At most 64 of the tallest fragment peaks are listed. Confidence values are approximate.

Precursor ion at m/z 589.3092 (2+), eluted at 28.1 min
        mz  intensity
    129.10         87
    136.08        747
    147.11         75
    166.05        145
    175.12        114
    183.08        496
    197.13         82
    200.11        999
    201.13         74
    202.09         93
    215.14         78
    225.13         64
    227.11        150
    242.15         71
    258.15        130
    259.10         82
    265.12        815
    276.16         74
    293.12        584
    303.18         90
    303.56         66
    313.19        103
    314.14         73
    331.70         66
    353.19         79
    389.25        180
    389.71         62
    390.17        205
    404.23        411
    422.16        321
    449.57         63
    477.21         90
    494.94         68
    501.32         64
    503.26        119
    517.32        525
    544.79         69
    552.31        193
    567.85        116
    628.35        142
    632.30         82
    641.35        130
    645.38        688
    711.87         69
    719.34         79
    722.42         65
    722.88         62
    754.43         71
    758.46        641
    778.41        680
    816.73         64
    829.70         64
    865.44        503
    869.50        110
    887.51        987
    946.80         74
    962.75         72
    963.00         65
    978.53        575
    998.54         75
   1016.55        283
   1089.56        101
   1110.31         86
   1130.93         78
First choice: AQLSPEYLEK
P(correct): 0.99
Calculated monoisotopic mass: 1176.6027 Da
Precursor mass error: +1.0 ppm
Matched intensity: 41%
Cleavages seen: 7 of 9
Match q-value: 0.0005
Protein match: RE21095p (GstE6, Q7JZM3)
Residues: 49-58
Protein's organism: Drosophila melanogaster
Order taken from the database: A1-Q2, P5-E6
Peak identities: y1 (147.11), y2 (276.16), y3 (389.25), y4 (552.31), y6 (778.41), y6^2 (389.71), y7 (865.44), y8 (978.53), b2 (200.11), b3 (313.19), y1-H2O (129.10), y2-H2O (258.15), y9-NH3 (1089.56), y9-H2O^2 (544.79), b2-NH3 (183.08), int SPE (314.14), int PEY (390.17), int SPEY (477.21), int PEYL (503.26), int PEYLE (632.30), immonium Y (136.08)

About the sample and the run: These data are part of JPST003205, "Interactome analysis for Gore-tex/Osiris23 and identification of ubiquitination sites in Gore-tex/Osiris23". The specimen is from Drosophila melanogaster. The study asks how the ER protein Gore-tex/Osiris23 (Gox) drives nanopore formation in Drosophila olfactory hair cuticle through ER-phagy and endocytosis. Affinity purification mass spectrometry of tagged Gox expressed in S2 cells was used to find interacting proteins, and a PTM analysis mapped Gox ubiquitination sites. Conditions of this sample: strain: Schneider 2 (S2) cells; material: cultured cells; medium: Sf-900II serum-free medium. Digestion: trypsin.